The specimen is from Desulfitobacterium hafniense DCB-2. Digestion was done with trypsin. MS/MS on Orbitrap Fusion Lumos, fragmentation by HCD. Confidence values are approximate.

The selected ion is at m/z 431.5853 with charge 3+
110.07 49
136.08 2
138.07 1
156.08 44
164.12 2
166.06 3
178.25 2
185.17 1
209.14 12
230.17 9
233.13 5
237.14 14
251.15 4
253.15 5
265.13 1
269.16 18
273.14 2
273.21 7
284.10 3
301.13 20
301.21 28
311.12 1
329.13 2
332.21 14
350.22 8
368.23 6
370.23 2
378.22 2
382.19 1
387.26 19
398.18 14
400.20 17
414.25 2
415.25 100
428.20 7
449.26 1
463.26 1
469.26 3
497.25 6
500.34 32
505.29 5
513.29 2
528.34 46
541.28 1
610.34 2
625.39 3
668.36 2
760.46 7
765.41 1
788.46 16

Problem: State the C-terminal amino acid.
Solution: Histidine, written H.

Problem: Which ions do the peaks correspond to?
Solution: 156.08: y1; 269.16: y2; 368.23: y3; 505.29: y4; 253.15: y4(2+); 668.36: y5; 765.41: y6; 301.21: b1; 415.25: b2; 528.34: b3; 625.39: b4; 788.46: b5; 463.26: b6(2+); 138.07: y1-H2O; 251.15: y2-H2O; 350.22: y3-H2O; 273.21: a1; 387.26: a2; 500.34: a3; 760.46: a5; 209.14: int(HV-CO); 237.14: int(HV); 273.14: int(YH-CO); 301.13: int(YH); 398.18: int(PYH); 400.20: int(YHV); 497.25: int(PYHV); 513.29: int(YHVI); 610.34: int(PYHVI); 110.07: Imm-H; 136.08: Imm-Y; 230.17: intact tag

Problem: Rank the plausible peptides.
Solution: (tmt)-ANLPYHVIH (firm, 99%)

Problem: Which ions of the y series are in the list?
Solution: y1, y2, y3, y4, y5 and y6.

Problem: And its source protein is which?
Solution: FAD-dependent pyridine nucleotide-disulphide oxidoreductase (Dhaf_1505, B8FP32), residues 352 to 360.

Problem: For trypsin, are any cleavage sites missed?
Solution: Zero missed sites.

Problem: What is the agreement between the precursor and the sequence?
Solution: The error is +7.8 ppm, given a calculated m/z of 431.5819.